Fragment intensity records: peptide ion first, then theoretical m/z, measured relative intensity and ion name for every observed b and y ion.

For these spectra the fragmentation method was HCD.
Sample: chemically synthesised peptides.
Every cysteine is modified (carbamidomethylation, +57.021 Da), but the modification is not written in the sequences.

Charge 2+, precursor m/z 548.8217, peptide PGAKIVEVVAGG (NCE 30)
133.061 | 35 [y2]
155.081 | 2 [b2]
204.098 | 63 [y3]
226.119 | 3 [b3]
303.166 | 12 [y4]
348.208 | 6 [b7(2+)]
354.214 | 10 [b4]
397.742 | 57 [b8(2+)]
402.235 | 3 [y5]
447.276 | 31 [b9(2+)]
467.298 | 9 [b5]
482.795 | 9 [b10(2+)]
511.306 | 4 [b11(2+)]
566.366 | 16 [b6]
695.409 | 26 [b7]
794.477 | 100 [b8]
893.545 | 65 [b9]
964.583 | 10 [b10]
999.583 | 2 [y11]

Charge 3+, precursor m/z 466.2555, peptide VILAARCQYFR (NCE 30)
175.119 | 3 [y1]
213.160 | 7 [b2]
500.743 | 5 [y7(2+)]
536.261 | 20 [y8(2+)]
592.803 | 100 [y9(2+)]
649.345 | 15 [y10(2+)]
773.340 | 2 [y5]

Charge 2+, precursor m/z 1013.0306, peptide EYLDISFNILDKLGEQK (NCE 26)
275.171 | 25 [y2]
293.113 | 38 [b2]
461.235 | 38 [y4]
521.224 | 62 [b4]
574.320 | 25 [y5]
634.308 | 25 [b5]
696.380 | 12 [y12(2+)]
702.414 | 50 [y6]
752.922 | 38 [y13(2+)]
810.436 | 25 [y14(2+)]
817.441 | 25 [y7]
866.978 | 50 [y15(2+)]
930.525 | 38 [y8]
948.509 | 12 [y16(2+)]
1043.609 | 25 [y9]
1095.536 | 12 [b9]
1157.652 | 38 [y10]
1304.721 | 38 [y11]
1391.753 | 100 [y12]
1504.837 | 12 [y13]
1619.864 | 12 [y14]

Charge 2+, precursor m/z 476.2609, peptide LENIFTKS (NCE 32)
106.050 | 9 [y1]
234.145 | 76 [y2]
243.134 | 100 [b2]
335.193 | 52 [y3]
357.177 | 78 [b3]
470.261 | 15 [b4]
482.261 | 97 [y4]
595.345 | 24 [y5]
709.388 | 88 [y6]
838.430 | 58 [y7]

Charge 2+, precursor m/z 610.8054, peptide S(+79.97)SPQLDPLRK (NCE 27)
147.113 | 3 [y1]
303.214 | 3 [y2]
435.264 | 3 [y7(2+)]
480.149 | 2 [b4]
483.790 | 100 [y8(2+)]
513.351 | 64 [y4]
527.306 | 20 [y9(2+)]
628.378 | 17 [y5]
741.462 | 16 [y6]
869.520 | 41 [y7]
966.573 | 7 [y8]

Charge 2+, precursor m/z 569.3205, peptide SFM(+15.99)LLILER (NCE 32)
175.119 | 29 [y1]
235.108 | 23 [b2]
304.162 | 12 [y2]
382.143 | 42 [b3]
417.246 | 41 [y3]
452.270 | 11 [y7(2+)]
495.227 | 16 [b4]
525.804 | 3 [y8(2+)]
530.330 | 84 [y4]
608.311 | 10 [b5]
643.414 | 90 [y5]
721.395 | 3 [b6]
756.498 | 100 [y6]
903.533 | 47 [y7]

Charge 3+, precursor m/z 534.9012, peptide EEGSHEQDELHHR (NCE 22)
175.119 | 16 [y1]
225.122 | 18 [y3(2+)]
259.092 | 25 [b2]
281.664 | 27 [y4(2+)]
312.178 | 16 [y2]
346.185 | 39 [y5(2+)]
403.146 | 2 [b4]
403.699 | 2 [y6(2+)]
456.670 | 1 [b8(2+)]
467.728 | 9 [y7(2+)]
521.191 | 4 [b9(2+)]
532.249 | 15 [y8(2+)]
540.205 | 3 [b5]
562.321 | 7 [y4]
577.733 | 4 [b10(2+)]
600.779 | 21 [y9(2+)]
644.295 | 7 [y10(2+)]
646.263 | 7 [b11(2+)]
669.247 | 3 [b6]
672.806 | 100 [y11(2+)]
691.363 | 2 [y5]
714.792 | 12 [b12(2+)]
737.327 | 8 [y12(2+)]
806.390 | 2 [y6]
912.333 | 6 [b8]
1041.376 | 6 [b9]
1154.460 | 2 [b10]

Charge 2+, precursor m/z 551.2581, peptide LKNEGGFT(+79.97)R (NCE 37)
175.119 | 63 [y1]
242.186 | 100 [b2]
356.229 | 52 [b3]
494.716 | 10 [y8(2+)]
560.223 | 6 [y4]
617.244 | 34 [y5]
860.330 | 55 [y7]

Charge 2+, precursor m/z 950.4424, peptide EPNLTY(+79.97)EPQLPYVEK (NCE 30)
147.113 | 4 [y1]
227.103 | 3 [b2]
276.155 | 10 [y2]
341.146 | 4 [b3]
375.224 | 10 [y3]
454.230 | 3 [b4]
538.287 | 7 [y4]
635.340 | 100 [y5]
748.424 | 18 [y6]
798.307 | 7 [b6]
927.350 | 2 [b7]
973.535 | 60 [y8]
1102.578 | 17 [y9]
1265.545 | 3 [b10]
1345.608 | 19 [y10]
1446.655 | 20 [y11]

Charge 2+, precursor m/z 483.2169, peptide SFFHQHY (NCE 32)
182.081 | 82 [y1]
235.108 | 56 [b2]
292.632 | 41 [y4(2+)]
319.140 | 100 [y2]
366.167 | 63 [y5(2+)]
392.680 | 8 [b6(2+)]
439.701 | 19 [y6(2+)]
447.199 | 29 [y3]
519.235 | 10 [b4]
584.258 | 60 [y4]
647.294 | 25 [b5]
731.326 | 74 [y5]
784.353 | 8 [b6]